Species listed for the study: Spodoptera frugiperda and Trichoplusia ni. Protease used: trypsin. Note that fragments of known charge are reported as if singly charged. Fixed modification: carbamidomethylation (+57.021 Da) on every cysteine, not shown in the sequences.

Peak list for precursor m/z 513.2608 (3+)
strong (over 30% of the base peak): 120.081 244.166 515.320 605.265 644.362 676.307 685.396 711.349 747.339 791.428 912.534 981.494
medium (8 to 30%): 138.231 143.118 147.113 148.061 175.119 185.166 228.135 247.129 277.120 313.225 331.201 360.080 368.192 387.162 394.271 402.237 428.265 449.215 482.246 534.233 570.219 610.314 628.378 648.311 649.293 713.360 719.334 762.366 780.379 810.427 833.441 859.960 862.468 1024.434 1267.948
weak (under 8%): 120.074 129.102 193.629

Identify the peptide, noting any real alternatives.
RDDFAAAFELASPK (confidence 0.99)

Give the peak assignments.
120.081 [F immonium] | 129.102 [y1-H2O] | 147.113 [y1] | 244.166 [y2] | 277.120 [FE internal] | 331.201 [y3] | 387.162 [b3] | 402.237 [y4] | 515.320 [y5] | 534.233 [b4] | 605.265 [b5] | 644.362 [y6] | 648.311 [a6] | 676.307 [b6] | 747.339 [b7] | 791.428 [y7] | 862.468 [y8]

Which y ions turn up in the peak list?
y1, y2, y3, y4, y5, y6, y7 and y8.

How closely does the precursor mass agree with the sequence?
Computed m/z 513.2597, giving +2.2 ppm error.

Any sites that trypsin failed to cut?
Yes, 1: after R1.

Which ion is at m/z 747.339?
The signal at m/z 747.339 is annotated b7: the first 7 residues (RDDFAAA), charge 1+.